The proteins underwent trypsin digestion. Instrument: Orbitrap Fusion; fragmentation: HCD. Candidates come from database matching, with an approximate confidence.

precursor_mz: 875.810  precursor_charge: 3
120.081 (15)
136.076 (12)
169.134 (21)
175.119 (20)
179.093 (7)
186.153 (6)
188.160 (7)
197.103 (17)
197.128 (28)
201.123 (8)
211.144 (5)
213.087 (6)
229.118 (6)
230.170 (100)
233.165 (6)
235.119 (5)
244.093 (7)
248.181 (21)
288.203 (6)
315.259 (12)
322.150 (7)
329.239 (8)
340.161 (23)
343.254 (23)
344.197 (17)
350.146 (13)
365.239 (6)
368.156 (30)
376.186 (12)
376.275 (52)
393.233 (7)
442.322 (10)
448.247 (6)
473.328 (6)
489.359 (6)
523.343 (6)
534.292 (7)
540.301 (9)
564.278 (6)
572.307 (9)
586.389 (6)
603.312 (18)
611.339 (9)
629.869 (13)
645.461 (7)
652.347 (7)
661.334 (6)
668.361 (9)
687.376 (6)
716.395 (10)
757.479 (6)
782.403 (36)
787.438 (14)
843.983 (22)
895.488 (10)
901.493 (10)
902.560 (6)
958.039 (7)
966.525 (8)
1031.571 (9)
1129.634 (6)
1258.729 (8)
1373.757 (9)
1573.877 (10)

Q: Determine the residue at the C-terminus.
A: Lysine, written K.

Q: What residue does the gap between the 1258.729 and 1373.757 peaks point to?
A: The gap equals 115.028 and corresponds to aspartate (D), which has a residue mass of 115.027.

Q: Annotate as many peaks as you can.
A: 376.275 = y1 +K[TMT6plex], 645.461 = y3 +LR, 902.560 = y5 +QE, 1258.729 = y8 +EQV, 629.869 = y8++, 1373.757 = y9 +D, 687.376 = y9++, 1573.877 = y11 +SL, 787.438 = y11++, 843.983 = y12++ +L, 901.493 = y13++ +D, 958.039 = y14++ +I, 1031.571 = y15++ +F, 1129.634 = y17++ +PV, 368.156 = b3 +[Acetyl]-TSH, 564.278 = b5 +PV, 757.479 = y4-NH3, 213.087 = b2-H2O, 350.146 = b3-H2O, 340.161 = a3, 322.150 = int. SHP, 344.197 = int. PVF, 376.186 = int. FID, 572.307 = int. PVFID, 120.081 = immonium F, 230.170 = intact tag

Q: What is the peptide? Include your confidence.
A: [Acetyl]-TSHPVFIDLSLDEQVQELRK[TMT6plex]
Match probability: 98%